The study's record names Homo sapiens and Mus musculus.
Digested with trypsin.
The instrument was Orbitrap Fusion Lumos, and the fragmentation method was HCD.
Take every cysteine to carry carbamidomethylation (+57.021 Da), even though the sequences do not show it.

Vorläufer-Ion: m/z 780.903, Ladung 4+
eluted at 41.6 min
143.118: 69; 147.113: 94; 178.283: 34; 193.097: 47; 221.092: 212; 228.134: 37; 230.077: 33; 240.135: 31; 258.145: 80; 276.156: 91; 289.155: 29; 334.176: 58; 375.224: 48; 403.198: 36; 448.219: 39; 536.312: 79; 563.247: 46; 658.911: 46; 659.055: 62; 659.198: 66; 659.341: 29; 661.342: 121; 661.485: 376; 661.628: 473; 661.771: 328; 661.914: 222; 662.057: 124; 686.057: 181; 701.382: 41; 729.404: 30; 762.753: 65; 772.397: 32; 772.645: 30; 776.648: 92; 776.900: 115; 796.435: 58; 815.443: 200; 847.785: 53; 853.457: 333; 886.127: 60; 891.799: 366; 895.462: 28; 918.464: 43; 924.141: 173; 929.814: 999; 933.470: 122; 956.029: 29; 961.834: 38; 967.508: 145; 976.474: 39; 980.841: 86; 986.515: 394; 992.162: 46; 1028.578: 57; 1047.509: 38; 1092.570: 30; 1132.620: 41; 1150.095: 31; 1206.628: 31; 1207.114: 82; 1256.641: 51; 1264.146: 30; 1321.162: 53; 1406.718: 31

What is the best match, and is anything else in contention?
YGINDNGTTEPRVLYQLDRITPTQVEK [99%]

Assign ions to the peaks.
[(147.11, "y1"), (276.16, "y2"), (375.22, "y3"), (701.38, "y6"), (536.31, "y9^2+"), (1028.58, "y17^2+"), (686.06, "y17^3+"), (762.75, "y19^3+"), (796.44, "y20^3+"), (815.44, "y21^3+"), (853.46, "y22^3+"), (891.80, "y23^3+"), (929.81, "y24^3+"), (967.51, "y25^3+"), (986.52, "y26^3+"), (221.09, "b2"), (334.18, "b3"), (448.22, "b4"), (563.25, "b5"), (992.16, "b26^3+"), (258.15, "y2-H2O"), (193.10, "a2"), (776.65, "parent-NH3^4+"), (228.13, "int IN"), (230.08, "int ND"), (776.90, "parent-NH3^4+ isotope")]